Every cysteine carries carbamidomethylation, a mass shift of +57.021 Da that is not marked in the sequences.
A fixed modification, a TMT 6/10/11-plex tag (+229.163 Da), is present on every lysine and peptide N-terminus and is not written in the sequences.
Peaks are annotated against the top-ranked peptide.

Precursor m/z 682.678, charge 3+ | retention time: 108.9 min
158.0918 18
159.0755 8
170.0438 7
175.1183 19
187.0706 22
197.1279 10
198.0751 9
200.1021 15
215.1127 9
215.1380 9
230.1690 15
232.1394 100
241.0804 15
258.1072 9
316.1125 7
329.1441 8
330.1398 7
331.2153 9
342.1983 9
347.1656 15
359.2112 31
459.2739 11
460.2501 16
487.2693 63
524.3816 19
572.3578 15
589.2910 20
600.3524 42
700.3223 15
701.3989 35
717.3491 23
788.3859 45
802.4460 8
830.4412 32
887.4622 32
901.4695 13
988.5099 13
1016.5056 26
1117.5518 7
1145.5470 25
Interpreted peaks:
y2	232.1394
b2	487.2693
y7	788.3859
b3	600.3524
b4	701.3989
b5	830.4412
b6	887.4622
b1	359.2112
b7	1016.5056
b8	1145.5470
y6	717.3491
EG internal	187.0706
y5	589.2910
y1	175.1183
y1-NH3	158.0918
y4	460.2501
y6-NH3	700.3223
whole tag	230.1690
y3	347.1656
a3	572.3578
AQ internal	200.1021
y8	901.4695
a7	988.5099
a2	459.2739
LT-H2O internal	197.1279
LT internal	215.1380
y2-NH3	215.1127
a1	331.2153
QE internal	258.1072
a5	802.4460
AQE internal	329.1441
EG-CO internal	159.0755
a8	1117.5518
y3-NH3	330.1398
EGE internal	316.1125
Interpretation: EQLTEGEEIAQEIDGR
Assignment confidence: secure
Other candidates: none
Elemental formula: C82[13C]4H141N22[15N]O34; Theoretical neutral mass: 2045.0116 Da; Organism: Homo sapiens; Observed mass: 2045.012 Da

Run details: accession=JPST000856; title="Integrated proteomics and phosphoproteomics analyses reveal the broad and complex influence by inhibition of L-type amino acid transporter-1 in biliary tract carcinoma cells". Sample organism: Homo sapiens. The proteins underwent trypsin digestion. Tandem mass spectra were obtained on Q Exactive.